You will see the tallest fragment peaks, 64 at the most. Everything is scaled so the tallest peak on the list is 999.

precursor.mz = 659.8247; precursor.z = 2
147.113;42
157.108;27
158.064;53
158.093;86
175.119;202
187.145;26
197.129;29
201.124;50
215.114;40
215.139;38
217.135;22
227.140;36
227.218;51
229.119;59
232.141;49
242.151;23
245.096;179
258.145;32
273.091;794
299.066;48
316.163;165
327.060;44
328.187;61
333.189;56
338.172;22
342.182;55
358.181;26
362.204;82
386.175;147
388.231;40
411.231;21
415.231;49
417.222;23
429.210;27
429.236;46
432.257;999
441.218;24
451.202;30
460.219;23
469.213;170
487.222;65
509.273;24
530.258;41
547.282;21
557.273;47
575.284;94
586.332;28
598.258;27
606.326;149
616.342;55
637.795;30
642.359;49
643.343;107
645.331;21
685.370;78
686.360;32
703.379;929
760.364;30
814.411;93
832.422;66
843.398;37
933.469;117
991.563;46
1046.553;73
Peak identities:
147.113 → y1
158.064 → b1
187.145 → LT-CO internal
197.129 → LT-H2O internal
201.124 → DL-CO internal
215.139 → LT internal
229.119 → DL internal
245.096 → a2
258.145 → y2-NH3
273.091 → b2
342.182 → PPF internal
358.181 → a3
362.204 → y3
386.175 → b3
460.219 → PFSQ internal
469.213 → b4-H2O
487.222 → b4
509.273 → y4
557.273 → PPFSQ internal
598.258 → b5-H2O
606.326 → y5
685.370 → y6-H2O
703.379 → y6
814.411 → y7-H2O
832.422 → y7
933.469 → y8
1046.553 → y9
First choice: (+26.02)-MDLTEPPFSQK [90%]
Bonds covered: 9 of 10; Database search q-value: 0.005; Species: Danio rerio; Stretches of unproven order: S9-Q10

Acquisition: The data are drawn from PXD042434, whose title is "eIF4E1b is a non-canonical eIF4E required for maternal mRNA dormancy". Source organism: Danio rerio. Protein digestion was performed with trypsin. Fragmentation used: HCD.